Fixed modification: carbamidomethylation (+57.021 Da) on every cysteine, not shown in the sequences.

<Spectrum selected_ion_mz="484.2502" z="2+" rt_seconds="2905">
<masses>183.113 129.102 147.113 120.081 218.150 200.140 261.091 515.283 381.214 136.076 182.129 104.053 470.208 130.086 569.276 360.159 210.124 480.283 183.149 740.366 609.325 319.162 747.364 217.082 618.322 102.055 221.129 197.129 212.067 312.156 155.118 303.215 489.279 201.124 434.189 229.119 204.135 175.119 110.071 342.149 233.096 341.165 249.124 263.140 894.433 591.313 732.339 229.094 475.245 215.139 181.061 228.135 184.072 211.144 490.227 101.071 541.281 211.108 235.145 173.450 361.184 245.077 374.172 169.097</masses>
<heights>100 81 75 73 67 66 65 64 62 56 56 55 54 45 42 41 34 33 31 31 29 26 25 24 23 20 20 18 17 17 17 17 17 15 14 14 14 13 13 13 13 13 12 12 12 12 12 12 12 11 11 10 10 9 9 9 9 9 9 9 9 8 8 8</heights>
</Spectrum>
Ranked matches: {"QVMEVYAK": 0.99}
PTMs: none
Monoisotopic mass: 966.4845 Da
Share of listed intensity explained: 58%
Backbone bonds with an ion: 6 of 7
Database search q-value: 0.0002
Neutral mass: 966.486 Da
Stretches of unproven order: Q1-V2
Assignments: a1 = 101.07; imm E = 102.06; imm M = 104.05; y1-H2O = 129.10; y1-NH3 = 130.09; imm Y = 136.08; y1 = 147.11; a2 = 200.14; y2-NH3 = 201.12; b2-H2O = 210.12; b2-NH3 = 211.11; y2 = 218.15; b2 = 228.14; int(EV) = 229.12; int(ME-CO) = 233.10; int(VY-CO) = 235.15; int(ME) = 261.09; int(VY) = 263.14; b3-H2O = 341.17; b3-NH3 = 342.15; int(VME) = 360.16; y3 = 381.21; b4-H2O = 470.21; prec-H2O^2 = 475.25; y4 = 480.28; b5-H2O = 569.28; y5-H2O = 591.31; y5 = 609.33; b6-H2O = 732.34; y6 = 740.37

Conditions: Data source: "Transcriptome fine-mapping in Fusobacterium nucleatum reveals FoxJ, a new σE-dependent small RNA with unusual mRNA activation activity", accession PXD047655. Organism(s): Fusobacterium nucleatum subsp. nucleatum ATCC 23726. The sample: strain: ATCC 23726; material: cells; genome: NZ_CP028109.1. enzyme=trypsin. Spectra were acquired by HCD fragmentation; the instrument was Orbitrap Fusion.